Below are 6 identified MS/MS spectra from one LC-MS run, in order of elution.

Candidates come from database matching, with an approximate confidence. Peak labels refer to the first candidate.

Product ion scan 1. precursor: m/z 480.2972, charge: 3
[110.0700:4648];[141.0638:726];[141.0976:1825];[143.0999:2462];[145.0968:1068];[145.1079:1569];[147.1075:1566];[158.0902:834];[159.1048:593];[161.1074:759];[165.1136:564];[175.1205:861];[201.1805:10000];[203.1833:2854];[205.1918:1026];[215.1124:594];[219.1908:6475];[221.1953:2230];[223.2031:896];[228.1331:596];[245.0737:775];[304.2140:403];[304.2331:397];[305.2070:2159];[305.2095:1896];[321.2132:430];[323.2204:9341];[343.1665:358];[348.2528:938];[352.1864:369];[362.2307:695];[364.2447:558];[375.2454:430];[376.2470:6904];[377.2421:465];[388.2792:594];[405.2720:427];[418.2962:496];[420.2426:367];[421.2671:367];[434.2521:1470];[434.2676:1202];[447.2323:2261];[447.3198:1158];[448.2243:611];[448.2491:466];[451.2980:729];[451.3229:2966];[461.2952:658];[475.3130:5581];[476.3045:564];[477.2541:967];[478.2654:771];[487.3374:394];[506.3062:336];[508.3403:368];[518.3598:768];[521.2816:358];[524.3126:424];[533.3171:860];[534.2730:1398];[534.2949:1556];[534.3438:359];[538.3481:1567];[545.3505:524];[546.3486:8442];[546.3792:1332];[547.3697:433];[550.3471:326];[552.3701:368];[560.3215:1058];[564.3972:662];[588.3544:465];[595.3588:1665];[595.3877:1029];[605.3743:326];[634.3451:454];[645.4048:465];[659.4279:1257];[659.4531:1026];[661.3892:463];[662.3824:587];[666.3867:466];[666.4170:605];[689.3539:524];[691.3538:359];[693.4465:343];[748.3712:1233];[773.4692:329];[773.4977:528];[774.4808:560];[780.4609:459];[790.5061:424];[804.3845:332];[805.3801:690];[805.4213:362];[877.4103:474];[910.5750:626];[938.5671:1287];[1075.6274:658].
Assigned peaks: 451.3229 (y1); 538.3481 (y2); 595.3588 (y3); 666.4170 (y4); 780.4609 (y5); 376.2470 (b1); 475.3130 (b2); 546.3486 (b3); 659.4279 (b4); 773.4692 (b5); 348.2528 (a1); 447.3198 (a2); 518.3598 (a3); 305.2095 (intact tag)
Best candidate: [iTRAQ8plex]-AVALNAGSK[iTRAQ8plex]
Certainty: 99%
Modified residues: an iTRAQ 8-plex tag on the N-terminus and an iTRAQ 8-plex tag on K9
Formula: C49[13C]14H111N17[15N]2O18
Matched intensity: 27%
Precursor neutral mass: 1437.870 Da

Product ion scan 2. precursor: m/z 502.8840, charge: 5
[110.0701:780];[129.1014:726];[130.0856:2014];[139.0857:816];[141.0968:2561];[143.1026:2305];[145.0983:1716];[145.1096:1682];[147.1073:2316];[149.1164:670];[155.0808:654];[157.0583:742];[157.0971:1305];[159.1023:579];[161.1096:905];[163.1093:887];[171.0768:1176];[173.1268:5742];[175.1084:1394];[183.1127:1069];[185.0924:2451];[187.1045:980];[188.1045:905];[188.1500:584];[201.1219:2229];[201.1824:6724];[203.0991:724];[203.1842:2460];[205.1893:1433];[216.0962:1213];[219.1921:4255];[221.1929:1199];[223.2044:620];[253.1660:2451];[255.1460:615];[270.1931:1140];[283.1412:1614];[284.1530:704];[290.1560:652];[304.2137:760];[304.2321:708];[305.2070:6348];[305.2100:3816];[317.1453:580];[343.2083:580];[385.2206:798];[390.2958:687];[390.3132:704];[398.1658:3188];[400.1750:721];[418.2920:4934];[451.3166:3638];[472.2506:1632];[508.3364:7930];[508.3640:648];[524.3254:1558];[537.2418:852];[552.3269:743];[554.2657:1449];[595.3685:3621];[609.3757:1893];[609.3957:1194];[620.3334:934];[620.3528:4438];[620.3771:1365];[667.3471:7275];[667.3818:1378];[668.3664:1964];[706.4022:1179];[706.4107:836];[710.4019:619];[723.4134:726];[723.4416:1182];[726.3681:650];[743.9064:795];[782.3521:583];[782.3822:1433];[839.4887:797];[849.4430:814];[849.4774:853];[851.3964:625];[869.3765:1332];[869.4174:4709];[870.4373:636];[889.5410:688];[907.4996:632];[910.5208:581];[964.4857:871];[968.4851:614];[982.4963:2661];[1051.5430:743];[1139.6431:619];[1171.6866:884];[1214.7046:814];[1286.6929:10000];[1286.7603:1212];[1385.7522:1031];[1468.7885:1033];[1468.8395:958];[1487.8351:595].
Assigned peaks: 451.3166 (y1); 508.3364 (y2); 609.3957 (y3); 723.4416 (y4); 418.2920 (b1); 620.3528 (b3); 889.5410 (b5); 1171.6866 (b8); 1286.6929 (b9); 1385.7522 (b10); 743.9064 (b11(2+)); 706.4022 (y4-NH3); 907.4996 (y6-H2O); 1468.7885 (b11-H2O); 390.2958 (a1); 283.1412 (int. PGQ); 317.1453 (int. TTN); 385.2206 (int. DIR); 398.1658 (int. PGQD); 472.2506 (int. SDIR); 305.2100 (intact tag)
Best candidate: [iTRAQ8plex]-ISDIRPGQDVTVTTNTGK[iTRAQ8plex]
Certainty: 99%
Modified residues: an iTRAQ 8-plex tag on the N-terminus and an iTRAQ 8-plex tag on K18
Formula: C93[13C]14H184N30[15N]2O36
Matched intensity: 30%
Precursor neutral mass: 2509.384 Da

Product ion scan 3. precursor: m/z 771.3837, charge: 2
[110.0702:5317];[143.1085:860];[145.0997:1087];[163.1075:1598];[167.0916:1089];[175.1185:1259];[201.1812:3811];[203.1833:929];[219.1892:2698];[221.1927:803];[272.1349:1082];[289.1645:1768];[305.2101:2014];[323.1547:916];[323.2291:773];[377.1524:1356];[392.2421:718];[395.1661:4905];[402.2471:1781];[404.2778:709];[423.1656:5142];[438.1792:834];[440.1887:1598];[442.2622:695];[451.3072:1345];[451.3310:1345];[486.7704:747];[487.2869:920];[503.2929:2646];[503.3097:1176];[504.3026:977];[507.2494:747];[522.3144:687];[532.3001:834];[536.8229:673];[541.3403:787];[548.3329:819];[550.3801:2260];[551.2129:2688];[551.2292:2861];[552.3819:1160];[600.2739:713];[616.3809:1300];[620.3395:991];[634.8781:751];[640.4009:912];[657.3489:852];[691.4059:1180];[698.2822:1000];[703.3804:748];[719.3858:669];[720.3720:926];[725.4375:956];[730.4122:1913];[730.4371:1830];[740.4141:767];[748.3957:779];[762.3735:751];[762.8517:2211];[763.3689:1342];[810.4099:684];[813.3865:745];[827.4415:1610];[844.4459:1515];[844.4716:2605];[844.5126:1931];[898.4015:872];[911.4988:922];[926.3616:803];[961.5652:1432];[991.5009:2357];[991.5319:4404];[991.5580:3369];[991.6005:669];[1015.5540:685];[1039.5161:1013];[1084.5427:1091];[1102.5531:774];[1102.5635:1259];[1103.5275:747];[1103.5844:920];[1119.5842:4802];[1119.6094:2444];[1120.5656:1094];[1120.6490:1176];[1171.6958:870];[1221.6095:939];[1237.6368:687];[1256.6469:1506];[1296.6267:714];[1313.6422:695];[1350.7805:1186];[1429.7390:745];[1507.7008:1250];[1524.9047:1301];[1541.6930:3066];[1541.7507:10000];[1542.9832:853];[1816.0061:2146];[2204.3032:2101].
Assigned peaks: 175.1185 (y1); 289.1645 (y3); 402.2471 (y4); 503.2929 (y5); 616.3809 (y6); 730.4122 (y7); 844.4716 (y8); 991.5319 (y9); 1119.5842 (y10); 1256.6469 (y11); 657.3489 (y12(2+)); 423.1656 (b4); 551.2129 (b5); 698.2822 (b6); 926.3616 (b8); 272.1349 (y3-NH3); 827.4415 (y8-NH3); 1102.5635 (y10-NH3); 1296.6267 (y12-NH3); 395.1661 (a4); 762.3735 (precursor-H2O(2+)); 762.8517 (precursor-NH3(2+)); 1541.7507 (precursor); 442.2622 (int. NITL); 110.0702 (imm(H))
Best candidate: [Acetyl]-ADGHQFNNITLGGR
Certainty: 90%
Modified residues: acetylation on the N-terminus
Formula: C65H100N22O22
Matched intensity: 41%
Species: Arachis hypogaea
Precursor neutral mass: 1540.753 Da

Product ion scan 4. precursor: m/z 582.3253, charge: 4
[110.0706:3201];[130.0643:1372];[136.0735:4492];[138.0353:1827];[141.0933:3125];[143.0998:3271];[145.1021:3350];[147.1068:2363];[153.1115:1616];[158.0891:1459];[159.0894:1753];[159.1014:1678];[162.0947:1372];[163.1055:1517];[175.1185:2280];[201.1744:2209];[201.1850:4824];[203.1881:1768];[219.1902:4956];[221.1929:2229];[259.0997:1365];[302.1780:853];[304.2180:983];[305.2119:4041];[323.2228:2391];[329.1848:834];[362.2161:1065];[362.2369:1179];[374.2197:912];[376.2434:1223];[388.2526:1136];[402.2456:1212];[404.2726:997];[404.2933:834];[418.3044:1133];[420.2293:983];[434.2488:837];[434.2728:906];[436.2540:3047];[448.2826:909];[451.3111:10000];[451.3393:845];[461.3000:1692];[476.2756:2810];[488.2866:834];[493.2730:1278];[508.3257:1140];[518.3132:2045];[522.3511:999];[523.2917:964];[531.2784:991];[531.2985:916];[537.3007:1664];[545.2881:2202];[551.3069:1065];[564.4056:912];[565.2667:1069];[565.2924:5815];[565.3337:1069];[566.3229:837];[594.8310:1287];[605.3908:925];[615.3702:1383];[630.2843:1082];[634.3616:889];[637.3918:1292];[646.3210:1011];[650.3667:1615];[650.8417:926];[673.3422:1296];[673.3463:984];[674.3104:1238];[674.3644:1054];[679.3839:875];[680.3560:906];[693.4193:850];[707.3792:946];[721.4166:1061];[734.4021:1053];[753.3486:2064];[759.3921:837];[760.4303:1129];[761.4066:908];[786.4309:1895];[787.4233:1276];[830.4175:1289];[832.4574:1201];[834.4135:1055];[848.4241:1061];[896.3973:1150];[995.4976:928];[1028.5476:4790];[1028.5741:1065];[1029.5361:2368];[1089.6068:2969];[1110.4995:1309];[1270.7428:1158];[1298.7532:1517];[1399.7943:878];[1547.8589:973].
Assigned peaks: 175.1185 (y1); 402.2456 (y3); 531.2985 (y4); 646.3210 (y5); 759.3921 (y6); 1028.5476 (y9); 1547.8589 (y11); 436.2540 (b1); 565.2924 (b2); 1298.7532 (b6); 761.4066 (b4-H2O); 537.3007 (a2); 305.2119 (intact tag)
Best candidate: [iTRAQ8plex]-MEITSK[iTRAQ8plex]PTALDEINR
Certainty: 90%
Modified residues: an iTRAQ 8-plex tag on the N-terminus and an iTRAQ 8-plex tag on K6
Formula: C86[13C]14H172N26[15N]2O32S
Matched intensity: 17%
Precursor neutral mass: 2325.272 Da

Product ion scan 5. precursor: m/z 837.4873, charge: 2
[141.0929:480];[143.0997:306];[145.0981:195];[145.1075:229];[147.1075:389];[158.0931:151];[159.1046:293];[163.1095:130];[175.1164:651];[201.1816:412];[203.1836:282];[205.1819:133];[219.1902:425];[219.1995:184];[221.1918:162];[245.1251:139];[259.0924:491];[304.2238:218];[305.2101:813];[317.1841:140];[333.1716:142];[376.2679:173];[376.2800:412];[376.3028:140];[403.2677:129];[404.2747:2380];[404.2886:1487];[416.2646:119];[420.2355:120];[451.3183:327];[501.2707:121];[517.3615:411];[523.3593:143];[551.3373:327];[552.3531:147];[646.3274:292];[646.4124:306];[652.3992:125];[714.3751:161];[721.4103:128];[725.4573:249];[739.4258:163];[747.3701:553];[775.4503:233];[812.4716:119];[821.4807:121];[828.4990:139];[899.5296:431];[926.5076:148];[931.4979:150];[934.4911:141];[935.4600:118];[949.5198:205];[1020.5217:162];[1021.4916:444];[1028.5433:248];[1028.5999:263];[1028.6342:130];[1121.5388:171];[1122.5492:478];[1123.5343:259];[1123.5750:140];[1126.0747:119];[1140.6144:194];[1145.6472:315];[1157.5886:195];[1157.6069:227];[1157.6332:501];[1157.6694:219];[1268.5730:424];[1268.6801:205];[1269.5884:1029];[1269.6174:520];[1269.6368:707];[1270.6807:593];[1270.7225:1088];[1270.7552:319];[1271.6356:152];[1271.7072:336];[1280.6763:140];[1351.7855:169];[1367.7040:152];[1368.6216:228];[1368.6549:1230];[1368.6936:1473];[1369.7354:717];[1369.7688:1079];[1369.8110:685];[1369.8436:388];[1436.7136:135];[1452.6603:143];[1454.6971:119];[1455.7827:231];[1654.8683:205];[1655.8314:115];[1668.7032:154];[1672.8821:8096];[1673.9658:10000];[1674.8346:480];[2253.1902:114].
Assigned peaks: 175.1164 (y1); 416.2646 (y4); 725.4573 (y7); 899.5296 (y9); 1157.6069 (y11); 1270.6807 (y12); 404.2747 (b1); 517.3615 (b2); 646.4124 (b3); 775.4503 (b4); 949.5198 (b6); 1145.6472 (b8); 158.0931 (y1-NH3); 931.4979 (b6-H2O); 1028.5433 (b7-H2O); 376.2800 (a1); 828.4990 (precursor-H2O(2+)); 1673.9658 (precursor); 305.2101 (intact tag)
Best candidate: [iTRAQ8plex]-VLEESSPVLVAAR
Certainty: 90%
Modified residues: an iTRAQ 8-plex tag on the N-terminus
Formula: C67[13C]7H128N19[15N]O23
Matched intensity: 35%
Precursor neutral mass: 1672.960 Da

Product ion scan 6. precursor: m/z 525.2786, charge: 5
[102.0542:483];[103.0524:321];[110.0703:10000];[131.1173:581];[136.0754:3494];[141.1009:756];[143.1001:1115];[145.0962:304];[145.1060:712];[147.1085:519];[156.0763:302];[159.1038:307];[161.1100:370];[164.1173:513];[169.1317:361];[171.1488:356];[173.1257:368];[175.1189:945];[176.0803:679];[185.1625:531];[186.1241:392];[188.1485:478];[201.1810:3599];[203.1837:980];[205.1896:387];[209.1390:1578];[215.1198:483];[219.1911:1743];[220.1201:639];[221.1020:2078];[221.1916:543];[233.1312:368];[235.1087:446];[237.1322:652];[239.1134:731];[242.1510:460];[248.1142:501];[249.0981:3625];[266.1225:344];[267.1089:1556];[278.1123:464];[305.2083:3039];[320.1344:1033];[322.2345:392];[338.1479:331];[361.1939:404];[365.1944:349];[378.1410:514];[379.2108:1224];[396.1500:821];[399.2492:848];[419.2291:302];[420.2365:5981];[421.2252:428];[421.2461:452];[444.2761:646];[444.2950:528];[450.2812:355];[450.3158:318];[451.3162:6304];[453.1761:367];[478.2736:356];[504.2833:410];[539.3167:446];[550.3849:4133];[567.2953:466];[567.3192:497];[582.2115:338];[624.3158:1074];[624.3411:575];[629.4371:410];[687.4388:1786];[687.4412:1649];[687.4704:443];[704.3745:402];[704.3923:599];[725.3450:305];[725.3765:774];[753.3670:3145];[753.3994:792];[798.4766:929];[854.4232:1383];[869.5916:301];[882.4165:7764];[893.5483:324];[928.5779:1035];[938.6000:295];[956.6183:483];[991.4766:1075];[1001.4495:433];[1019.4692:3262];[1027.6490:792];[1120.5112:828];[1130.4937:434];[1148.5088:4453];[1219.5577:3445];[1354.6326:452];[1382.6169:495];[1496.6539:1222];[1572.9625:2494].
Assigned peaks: 451.3162 (y1); 550.3849 (y2); 687.4412 (y3); 928.5779 (y5); 1027.6490 (y6); 420.2365 (b1); 753.3670 (b4); 882.4165 (b5); 1019.4692 (b6); 1148.5088 (b7); 1219.5577 (b8); 1382.6169 (b9); 1496.6539 (b10); 798.4766 (y4-NH3); 1001.4495 (b6-H2O); 1130.4937 (b7-H2O); 539.3167 (a2); 725.3765 (a4); 991.4766 (a6); 1120.5112 (a7); 209.1390 (int. HV-CO); 235.1087 (int. AY); 237.1322 (int. HV); 239.1134 (int. EH-CO); 242.1510 (int. LQ); 249.0981 (int. EH-H2O); 266.1225 (int. QH); 267.1089 (int. EH); 278.1123 (int. YN); 365.1944 (int. QHV); 378.1410 (int. EEH-H2O); 396.1500 (int. EEH); 478.2736 (int. VLQH); 102.0542 (imm(E)); 110.0703 (imm(H)); 136.0754 (imm(Y))
Best candidate: [iTRAQ8plex]-DFGEEHEAYNVVLQHVK[iTRAQ8plex]
Certainty: 99%
Modified residues: an iTRAQ 8-plex tag on the N-terminus and an iTRAQ 8-plex tag on K17
Formula: C104[13C]14H180N30[15N]2O35
Matched intensity: 62%
Precursor neutral mass: 2621.357 Da

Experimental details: Organism: Arachis hypogaea. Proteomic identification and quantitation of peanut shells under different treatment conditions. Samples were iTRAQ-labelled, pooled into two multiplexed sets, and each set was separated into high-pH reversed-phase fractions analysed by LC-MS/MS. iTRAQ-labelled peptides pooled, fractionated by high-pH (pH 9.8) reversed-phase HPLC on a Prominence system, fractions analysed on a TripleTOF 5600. Recorded for this sample: run type: fraction series; material: shell; extract: high-pH reversed-phase peptide fraction; itraq channels: mixed treatment conditions. The peptides result from digestion with trypsin. The data come from TripleTOF 5600.